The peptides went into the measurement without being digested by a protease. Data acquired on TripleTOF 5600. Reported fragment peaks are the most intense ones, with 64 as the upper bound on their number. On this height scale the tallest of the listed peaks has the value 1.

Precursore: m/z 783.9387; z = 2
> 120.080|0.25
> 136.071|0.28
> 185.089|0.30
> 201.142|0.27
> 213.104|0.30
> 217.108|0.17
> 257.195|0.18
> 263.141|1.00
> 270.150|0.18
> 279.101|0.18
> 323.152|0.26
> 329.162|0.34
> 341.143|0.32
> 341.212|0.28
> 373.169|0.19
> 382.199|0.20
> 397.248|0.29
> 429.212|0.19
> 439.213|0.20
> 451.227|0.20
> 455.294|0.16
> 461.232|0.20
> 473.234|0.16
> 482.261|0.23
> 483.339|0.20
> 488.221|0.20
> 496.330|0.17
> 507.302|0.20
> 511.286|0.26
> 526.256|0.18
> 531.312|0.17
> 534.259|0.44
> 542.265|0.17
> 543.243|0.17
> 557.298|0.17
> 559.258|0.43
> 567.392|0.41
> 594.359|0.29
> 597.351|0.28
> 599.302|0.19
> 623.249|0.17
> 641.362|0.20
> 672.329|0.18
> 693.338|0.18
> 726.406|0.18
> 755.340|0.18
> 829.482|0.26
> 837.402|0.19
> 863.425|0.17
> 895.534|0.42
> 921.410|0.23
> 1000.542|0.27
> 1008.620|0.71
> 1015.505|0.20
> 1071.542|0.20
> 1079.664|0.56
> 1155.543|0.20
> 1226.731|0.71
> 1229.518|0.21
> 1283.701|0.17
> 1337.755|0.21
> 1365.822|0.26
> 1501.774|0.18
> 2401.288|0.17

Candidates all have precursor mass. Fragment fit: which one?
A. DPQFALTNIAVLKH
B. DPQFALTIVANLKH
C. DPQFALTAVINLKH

Answer: A

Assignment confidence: near certain, 99%
Fragment assignments: 397.248 y3, 496.330 y4, 895.534 y8, 1008.620 y9, 1079.664 y10, 1226.731 y11, 726.406 y13^2, 341.143 b3, 488.221 b4, 559.258 b5, 672.329 b6, 1000.542 b9, 1071.542 b10, 1283.701 b12, 531.312 y10-H2O^2, 1337.755 y12-NH3, 185.089 a2, 120.080 imm. F